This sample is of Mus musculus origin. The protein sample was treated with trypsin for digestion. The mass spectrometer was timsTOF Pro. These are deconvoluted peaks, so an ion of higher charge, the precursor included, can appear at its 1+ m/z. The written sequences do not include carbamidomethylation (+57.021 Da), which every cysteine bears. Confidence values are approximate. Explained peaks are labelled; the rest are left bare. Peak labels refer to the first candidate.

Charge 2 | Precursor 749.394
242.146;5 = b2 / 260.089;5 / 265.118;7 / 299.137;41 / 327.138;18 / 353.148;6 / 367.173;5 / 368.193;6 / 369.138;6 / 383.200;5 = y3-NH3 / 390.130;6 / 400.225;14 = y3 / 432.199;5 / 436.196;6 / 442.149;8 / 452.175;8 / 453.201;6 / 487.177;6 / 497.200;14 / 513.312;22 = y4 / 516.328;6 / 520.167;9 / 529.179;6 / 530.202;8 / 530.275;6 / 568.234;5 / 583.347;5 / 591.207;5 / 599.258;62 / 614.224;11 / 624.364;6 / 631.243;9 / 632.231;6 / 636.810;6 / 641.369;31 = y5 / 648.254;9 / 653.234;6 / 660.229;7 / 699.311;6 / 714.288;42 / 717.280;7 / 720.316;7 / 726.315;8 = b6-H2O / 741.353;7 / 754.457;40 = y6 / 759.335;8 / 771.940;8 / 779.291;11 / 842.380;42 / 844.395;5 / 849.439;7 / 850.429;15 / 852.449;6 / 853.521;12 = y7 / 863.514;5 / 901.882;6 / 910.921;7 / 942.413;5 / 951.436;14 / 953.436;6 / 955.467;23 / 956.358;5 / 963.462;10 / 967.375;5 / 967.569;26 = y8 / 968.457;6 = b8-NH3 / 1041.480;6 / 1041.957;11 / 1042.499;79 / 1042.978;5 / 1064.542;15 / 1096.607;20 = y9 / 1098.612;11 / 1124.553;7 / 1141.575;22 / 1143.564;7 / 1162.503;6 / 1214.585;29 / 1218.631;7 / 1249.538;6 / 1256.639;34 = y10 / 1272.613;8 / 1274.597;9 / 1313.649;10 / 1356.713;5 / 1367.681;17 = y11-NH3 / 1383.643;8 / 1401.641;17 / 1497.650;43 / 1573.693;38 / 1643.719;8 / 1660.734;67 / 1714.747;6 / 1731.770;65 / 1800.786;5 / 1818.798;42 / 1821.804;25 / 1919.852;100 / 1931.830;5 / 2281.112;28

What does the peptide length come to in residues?
12 amino acid residues.

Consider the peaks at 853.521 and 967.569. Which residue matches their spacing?
The gap equals 114.048 and corresponds to asparagine (N), which has a residue mass of 114.043.

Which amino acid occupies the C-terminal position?
The residue is arginine (R).

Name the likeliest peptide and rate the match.
IQCENVIQLPQR
Chance of being right: 0.99
Lower-ranked matches: none found